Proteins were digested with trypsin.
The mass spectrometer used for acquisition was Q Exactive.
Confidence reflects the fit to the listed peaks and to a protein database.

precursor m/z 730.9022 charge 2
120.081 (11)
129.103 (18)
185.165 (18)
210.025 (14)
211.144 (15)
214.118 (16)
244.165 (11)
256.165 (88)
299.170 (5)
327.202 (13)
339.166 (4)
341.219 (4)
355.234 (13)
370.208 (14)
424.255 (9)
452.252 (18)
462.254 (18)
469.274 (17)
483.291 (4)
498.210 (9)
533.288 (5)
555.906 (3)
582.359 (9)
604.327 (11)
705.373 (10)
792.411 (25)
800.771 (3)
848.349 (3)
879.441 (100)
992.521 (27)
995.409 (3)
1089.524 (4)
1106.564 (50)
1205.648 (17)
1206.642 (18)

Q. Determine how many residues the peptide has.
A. 15 residues in total.

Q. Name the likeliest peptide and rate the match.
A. AAIVNISSTAASVEK
Posterior probability: 99%
Close rivals: -

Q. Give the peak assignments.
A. 129.103 is y1-H2O | 214.118 is internal VN | 256.165 is b3 | 327.202 is internal IVN | 355.234 is b4 | 452.252 is b5-NH3 | 462.254 is y4 | 469.274 is b5 | 533.288 is y5 | 582.359 is b6 | 604.327 is y6 | 705.373 is y7 | 792.411 is y8 | 879.441 is y9 | 992.521 is y10 | 1089.524 is y11-NH3 | 1106.564 is y11 | 1205.648 is y12 | 1206.642 is y12 isotope

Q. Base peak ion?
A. It is y9 at m/z 879.441: the last 9 residues (SSTAASVEK), charge 1+.